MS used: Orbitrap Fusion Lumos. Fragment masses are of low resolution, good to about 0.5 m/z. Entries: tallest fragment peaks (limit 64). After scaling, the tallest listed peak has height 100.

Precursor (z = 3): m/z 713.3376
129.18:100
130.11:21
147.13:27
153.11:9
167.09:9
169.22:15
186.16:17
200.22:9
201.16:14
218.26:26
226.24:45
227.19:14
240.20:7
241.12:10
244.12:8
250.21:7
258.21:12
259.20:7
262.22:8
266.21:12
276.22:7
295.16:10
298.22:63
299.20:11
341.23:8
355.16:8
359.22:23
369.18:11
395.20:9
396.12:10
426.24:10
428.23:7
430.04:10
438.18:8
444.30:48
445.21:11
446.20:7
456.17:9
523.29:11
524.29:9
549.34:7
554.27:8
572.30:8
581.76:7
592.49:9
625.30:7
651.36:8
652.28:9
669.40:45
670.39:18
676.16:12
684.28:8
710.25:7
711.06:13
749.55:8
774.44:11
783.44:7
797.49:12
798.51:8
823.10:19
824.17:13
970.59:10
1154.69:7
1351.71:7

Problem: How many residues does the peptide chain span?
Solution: Number of residues: 18.

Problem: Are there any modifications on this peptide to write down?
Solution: Yes - phosphorylation on S1 and phosphorylation on S6.

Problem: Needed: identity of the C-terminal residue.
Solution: K = lysine.

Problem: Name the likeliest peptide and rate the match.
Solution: S(+79.97)PMPKS(+79.97)PVEEVKPKPEAK, 99%

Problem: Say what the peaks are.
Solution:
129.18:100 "y1-18"
130.11:21 "n/a"
147.13:27 "y1"
153.11:9 "n/a"
167.09:9 "b2-98"
169.22:15 "n/a"
186.16:17 "n/a"
200.22:9 "y2-18"
201.16:14 "y2-17"
218.26:26 "y2"
226.24:45 "n/a"
227.19:14 "n/a"
240.20:7 "n/a"
241.12:10 "n/a"
244.12:8 "n/a"
250.21:7 "n/a"
258.21:12 "n/a"
259.20:7 "n/a"
262.22:8 "b5-98^2"
266.21:12 "n/a"
276.22:7 "n/a"
295.16:10 "n/a"
298.22:63 "b3-98"
299.20:11 "n/a"
341.23:8 "n/a"
355.16:8 "n/a"
359.22:23 "n/a"
369.18:11 "n/a"
395.20:9 "b4-98"
396.12:10 "b3"
426.24:10 "y4-18"
428.23:7 "n/a"
430.04:10 "n/a"
438.18:8 "n/a"
444.30:48 "y4"
445.21:11 "y4 iso1"
446.20:7 "n/a"
456.17:9 "n/a"
523.29:11 "b5-98"
524.29:9 "n/a"
549.34:7 "n/a"
554.27:8 "y5-18"
572.30:8 "y5"
581.76:7 "y15^3"
592.49:9 "n/a"
625.30:7 "n/a"
651.36:8 "y6-18"
652.28:9 "n/a"
669.40:45 "y6"
670.39:18 "y6 iso1"
676.16:12 "y12^2"
684.28:8 "n/a"
710.25:7 "n/a"
711.06:13 "n/a"
749.55:8 "n/a"
774.44:11 "y14-98^2"
783.44:7 "n/a"
797.49:12 "y7"
798.51:8 "y7 iso1"
823.10:19 "y15-98^2"
824.17:13 "n/a"
970.59:10 "n/a"
1154.69:7 "y10"
1351.71:7 "n/a"

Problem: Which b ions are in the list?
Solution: b3.

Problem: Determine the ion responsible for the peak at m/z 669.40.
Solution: Ion: y6. m/z: 669.40. Corresponds to the last 6 residues (PKPEAK), charge 1+.

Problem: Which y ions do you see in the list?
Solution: y1, y2, y4, y5, y6, y7, y10, y12 and y15.